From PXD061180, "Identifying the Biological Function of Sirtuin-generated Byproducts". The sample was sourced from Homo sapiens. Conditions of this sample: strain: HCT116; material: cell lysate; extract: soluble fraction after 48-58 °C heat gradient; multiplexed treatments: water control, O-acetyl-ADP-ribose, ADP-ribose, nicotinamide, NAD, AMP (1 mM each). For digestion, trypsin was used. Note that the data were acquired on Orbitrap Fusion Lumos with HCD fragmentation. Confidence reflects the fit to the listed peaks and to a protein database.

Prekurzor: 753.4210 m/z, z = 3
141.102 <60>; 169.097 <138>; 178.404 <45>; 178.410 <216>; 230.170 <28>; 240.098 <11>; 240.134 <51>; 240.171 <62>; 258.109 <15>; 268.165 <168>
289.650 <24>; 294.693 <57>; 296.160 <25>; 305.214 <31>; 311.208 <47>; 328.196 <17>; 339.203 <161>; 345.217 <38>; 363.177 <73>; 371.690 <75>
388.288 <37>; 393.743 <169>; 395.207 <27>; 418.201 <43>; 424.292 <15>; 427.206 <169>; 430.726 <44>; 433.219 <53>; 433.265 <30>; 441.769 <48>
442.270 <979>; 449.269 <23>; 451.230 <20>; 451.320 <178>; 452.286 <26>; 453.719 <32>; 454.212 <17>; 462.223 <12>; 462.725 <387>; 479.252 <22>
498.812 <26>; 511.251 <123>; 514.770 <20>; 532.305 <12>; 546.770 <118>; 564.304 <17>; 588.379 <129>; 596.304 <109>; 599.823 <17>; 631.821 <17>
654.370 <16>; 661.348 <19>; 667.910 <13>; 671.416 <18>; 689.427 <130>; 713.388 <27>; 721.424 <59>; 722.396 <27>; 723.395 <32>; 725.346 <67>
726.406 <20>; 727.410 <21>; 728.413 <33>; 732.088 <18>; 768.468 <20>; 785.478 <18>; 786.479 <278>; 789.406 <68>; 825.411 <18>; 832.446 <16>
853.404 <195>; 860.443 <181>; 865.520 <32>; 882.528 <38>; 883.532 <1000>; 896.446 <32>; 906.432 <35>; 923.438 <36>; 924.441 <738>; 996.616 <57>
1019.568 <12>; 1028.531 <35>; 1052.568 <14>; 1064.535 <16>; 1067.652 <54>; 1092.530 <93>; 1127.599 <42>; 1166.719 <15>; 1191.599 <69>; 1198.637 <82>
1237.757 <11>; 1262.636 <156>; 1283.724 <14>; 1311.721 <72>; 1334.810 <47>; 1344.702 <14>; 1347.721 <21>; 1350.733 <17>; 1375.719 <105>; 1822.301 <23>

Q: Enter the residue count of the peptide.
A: Length: 16 residues.

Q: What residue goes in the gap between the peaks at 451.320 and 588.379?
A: Spacing 137.059 -> histidine (H), residue mass 137.059.

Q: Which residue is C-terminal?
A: Lysine (K)

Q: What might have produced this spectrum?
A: [+304.2071]-GSM[+15.9949]EQAPAVALPPTHK[+304.2071] (very strong)

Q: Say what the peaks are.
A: 141.102 [int(AP-CO)], 169.097 [int(AP)], 240.098 [int(EQ-H2O)], 240.134 [int(APA)], 258.109 [int(EQ)], 268.165 [int(PAV)], 294.693 [y2^2+], 296.160 [int(PPT)], 305.214 [whole tag], 339.203 [int(APAV)], 345.217 [y3^2+], 393.743 [y4^2+], 433.219 [int(PPTH)], 433.265 [y5-H2O^2+], 442.270 [y5^2+], 449.269 [b2], 451.320 [y1], 452.286 [int(PAVAL)], 498.812 [y6^2+], 532.305 [b3-CH4SO], 588.379 [y2], 596.304 [b3], 661.348 [b4-CH4SO], 667.910 [y10^2+], 671.416 [y3-H2O], 689.427 [y3], 725.346 [b4], 732.088 [precursor-CH4SO^3+], 768.468 [y4-H2O], 786.479 [y4], 789.406 [b5-CH4SO], 825.411 [a5], 853.404 [b5], 860.443 [b6-CH4SO], 865.520 [y5-H2O], 883.532 [y5], 896.446 [a6], 906.432 [b6-H2O], 924.441 [b6], 996.616 [y6], 1028.531 [b8-CH4SO], 1064.535 [a8], 1067.652 [y7], 1092.530 [b8], 1127.599 [b9-CH4SO], 1166.719 [y8], 1191.599 [b9], 1198.637 [b10-CH4SO], 1237.757 [y9], 1262.636 [b10], 1311.721 [b11-CH4SO], 1334.810 [y10], 1347.721 [a11], 1375.719 [b11]